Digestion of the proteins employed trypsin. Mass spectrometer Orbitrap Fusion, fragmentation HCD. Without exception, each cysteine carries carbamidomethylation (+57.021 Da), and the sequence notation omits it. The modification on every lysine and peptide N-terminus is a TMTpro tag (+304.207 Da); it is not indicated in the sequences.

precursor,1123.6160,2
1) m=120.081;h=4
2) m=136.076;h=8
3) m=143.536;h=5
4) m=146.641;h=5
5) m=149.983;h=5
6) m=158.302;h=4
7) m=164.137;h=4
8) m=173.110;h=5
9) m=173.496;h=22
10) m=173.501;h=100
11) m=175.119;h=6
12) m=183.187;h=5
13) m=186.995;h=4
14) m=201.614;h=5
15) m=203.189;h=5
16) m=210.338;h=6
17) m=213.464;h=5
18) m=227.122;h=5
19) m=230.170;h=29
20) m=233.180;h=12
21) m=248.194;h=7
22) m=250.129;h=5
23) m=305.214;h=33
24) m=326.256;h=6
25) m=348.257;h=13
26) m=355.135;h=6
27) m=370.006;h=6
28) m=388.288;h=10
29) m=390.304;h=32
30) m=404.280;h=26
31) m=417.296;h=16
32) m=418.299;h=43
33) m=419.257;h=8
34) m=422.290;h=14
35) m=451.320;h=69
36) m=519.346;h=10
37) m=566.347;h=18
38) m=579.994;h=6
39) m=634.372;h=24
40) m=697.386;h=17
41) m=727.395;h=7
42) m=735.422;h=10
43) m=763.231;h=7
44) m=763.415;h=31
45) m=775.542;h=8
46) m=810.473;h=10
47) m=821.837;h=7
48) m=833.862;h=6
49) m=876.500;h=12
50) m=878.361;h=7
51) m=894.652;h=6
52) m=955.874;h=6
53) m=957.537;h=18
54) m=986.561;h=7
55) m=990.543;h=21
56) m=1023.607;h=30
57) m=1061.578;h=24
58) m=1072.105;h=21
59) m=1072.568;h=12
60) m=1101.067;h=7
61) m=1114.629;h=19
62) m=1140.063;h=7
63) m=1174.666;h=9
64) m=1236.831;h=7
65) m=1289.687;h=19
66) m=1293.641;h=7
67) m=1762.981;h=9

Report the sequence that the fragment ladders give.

Precursor m/z 1123.6160 at 2+ works out to 2245.217 Da neutral mass.

y ions read from the C-terminal end; the starting point is water plus a proton (19.018):
y1 451.320: +432.302 = K(+304.21)
y2 566.347: +115.027 = D
y3 697.386: +131.039 = M
y4 810.473: +113.087 = L/I
y5 957.537: +147.064 = F
y6 1072.568: +115.031 = D
Beyond the last y ion, up to the whole peptide (MH+): 1173.66 = unidentified residues

b ladder from the N-terminus, baseline proton = 1.007:
b1 418.299: +417.292 = L/I with the terminal +304.21
b2 519.346: +101.047 = T
b3 634.372: +115.026 = D
b4 763.415: +129.043 = E
b5 876.500: +113.085 = L/I
b6 990.543: +114.043 = N
b7 1061.578: +71.035 = A
b8 1174.666: +113.088 = L/I
b9 1289.687: +115.021 = D

Peptide: ITDEINAIDFLMDK | calculated mass: 2245.216 Da. Caveat: nothing in these steps tells L from I.

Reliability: very high
Identified fragments: 120.081 -> imm(F) | 305.214 -> cleaved tag | 390.304 -> a1+ | 418.299 -> b1+ | 451.320 -> y1+ | 519.346 -> b2+ | 566.347 -> y2+ | 634.372 -> b3+ | 697.386 -> y3+ | 735.422 -> a4+ | 763.415 -> b4+ | 810.473 -> y4+ | 876.500 -> b5+ | 957.537 -> y5+ | 990.543 -> b6+ | 1061.578 -> b7+ | 1072.568 -> y6+ | 1174.666 -> b8+ | 1289.687 -> b9+